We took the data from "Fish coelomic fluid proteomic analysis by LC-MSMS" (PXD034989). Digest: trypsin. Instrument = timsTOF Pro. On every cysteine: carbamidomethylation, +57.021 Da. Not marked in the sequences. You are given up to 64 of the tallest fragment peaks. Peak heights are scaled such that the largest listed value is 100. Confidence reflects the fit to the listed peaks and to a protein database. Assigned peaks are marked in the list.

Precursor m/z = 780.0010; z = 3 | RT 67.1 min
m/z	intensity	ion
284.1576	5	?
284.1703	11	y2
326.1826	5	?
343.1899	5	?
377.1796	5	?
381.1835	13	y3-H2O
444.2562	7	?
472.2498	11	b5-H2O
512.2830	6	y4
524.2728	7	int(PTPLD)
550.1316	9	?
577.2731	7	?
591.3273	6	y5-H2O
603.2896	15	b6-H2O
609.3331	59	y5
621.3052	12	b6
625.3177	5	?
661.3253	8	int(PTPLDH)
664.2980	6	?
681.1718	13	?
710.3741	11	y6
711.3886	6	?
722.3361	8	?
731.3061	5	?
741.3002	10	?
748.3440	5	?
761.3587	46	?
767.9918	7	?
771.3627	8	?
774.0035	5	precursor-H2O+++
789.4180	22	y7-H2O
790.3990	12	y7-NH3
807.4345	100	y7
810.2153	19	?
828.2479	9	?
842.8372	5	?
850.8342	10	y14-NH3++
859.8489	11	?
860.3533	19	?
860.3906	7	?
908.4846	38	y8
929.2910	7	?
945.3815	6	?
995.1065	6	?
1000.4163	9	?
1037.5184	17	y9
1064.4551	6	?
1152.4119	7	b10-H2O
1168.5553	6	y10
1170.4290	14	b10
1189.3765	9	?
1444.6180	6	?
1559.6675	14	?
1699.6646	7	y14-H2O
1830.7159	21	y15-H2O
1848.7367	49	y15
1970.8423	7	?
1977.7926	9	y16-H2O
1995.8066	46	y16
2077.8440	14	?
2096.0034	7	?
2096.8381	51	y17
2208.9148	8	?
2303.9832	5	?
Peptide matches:
  AGLTFMCNCDMETPTPLDHK - near certain, 99%
Mods: only the fixed ones; Precursor mass error: -3.7 ppm; Matched intensity: 63%; Bonds covered: 12 of 19; Observed mass: 2336.981 Da; Order taken from the database: A1-L3, C7-D10, L17-D18, H19-K20